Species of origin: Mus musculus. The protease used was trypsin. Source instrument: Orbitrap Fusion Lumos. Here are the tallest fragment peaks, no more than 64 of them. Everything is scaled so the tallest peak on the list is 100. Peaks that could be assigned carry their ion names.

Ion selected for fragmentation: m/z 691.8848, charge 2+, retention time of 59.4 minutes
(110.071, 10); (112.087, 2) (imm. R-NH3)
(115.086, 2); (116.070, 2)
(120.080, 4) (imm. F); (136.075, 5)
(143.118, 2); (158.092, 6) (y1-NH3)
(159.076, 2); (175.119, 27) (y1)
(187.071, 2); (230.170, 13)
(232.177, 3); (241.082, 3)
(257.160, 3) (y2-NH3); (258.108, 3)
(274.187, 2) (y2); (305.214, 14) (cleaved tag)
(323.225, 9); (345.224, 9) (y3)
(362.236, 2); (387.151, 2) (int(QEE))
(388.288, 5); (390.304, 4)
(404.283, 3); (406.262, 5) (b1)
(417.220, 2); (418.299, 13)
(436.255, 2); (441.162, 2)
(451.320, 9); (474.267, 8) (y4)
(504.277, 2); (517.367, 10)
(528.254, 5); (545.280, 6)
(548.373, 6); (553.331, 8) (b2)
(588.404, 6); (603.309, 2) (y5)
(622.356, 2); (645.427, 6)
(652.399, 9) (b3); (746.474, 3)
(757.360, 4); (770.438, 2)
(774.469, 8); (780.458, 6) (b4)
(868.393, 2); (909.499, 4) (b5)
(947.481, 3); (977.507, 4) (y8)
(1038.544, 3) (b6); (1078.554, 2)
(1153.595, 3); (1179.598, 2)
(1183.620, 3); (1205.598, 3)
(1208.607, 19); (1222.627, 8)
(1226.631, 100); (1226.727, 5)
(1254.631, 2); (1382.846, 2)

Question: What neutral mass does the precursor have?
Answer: 1381.755 Da, found by subtracting 1.00728 from the m/z and multiplying the difference by 2.

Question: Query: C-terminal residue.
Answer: R = arginine.

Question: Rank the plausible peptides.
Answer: [TMTpro]-TFVQEEAVR
ID confidence: 99%

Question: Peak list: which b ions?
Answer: b1, b2, b3, b4, b5 and b6.